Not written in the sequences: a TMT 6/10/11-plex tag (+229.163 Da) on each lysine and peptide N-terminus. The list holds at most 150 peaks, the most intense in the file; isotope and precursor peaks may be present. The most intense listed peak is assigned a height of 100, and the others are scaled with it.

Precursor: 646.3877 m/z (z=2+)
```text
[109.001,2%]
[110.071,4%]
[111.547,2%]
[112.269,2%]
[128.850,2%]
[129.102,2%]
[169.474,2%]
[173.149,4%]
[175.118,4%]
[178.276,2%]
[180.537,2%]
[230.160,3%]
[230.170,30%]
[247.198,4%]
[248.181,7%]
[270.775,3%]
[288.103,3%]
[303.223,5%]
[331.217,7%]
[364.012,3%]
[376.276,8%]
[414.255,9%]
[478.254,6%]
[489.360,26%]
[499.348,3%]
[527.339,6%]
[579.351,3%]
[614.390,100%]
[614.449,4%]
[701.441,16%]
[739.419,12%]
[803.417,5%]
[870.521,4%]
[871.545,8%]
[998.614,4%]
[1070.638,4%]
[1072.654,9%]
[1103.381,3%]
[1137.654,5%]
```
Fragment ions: 376.276 is y1 | 489.360 is y2 | 701.441 is y4 | 331.217 is b1 | 478.254 is b2 | 803.417 is b5 | 414.255 is b2-CH4SO | 527.339 is b3-CH4SO | 739.419 is b5-CH4SO | 303.223 is a1 | 614.390 is precursor-CH4SO++ | 230.170 is cleaved tag
Ranking:
* TM[Oxidation]LPDLK: 0.98
PTMs: oxidation on M2 | Error: -1.1 ppm | Intensity explained: 70% | Residues whose order the peaks leave open: P4-D5

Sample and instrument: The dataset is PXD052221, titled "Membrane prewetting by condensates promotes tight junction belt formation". Sample source (organism): Canis lupus familiaris. APEX2 biotin-phenol labelling, SP3 digestion with trypsin, TMT10plex labelling, high-pH fractionation into 6 fractions, nanoLC on Orbitrap Fusion Lumos, data-dependent acquisition. Recorded for this sample: strain: MDCK-II. Digestion of the proteins employed trypsin. The mass spectrometer used for acquisition was Orbitrap Fusion Lumos.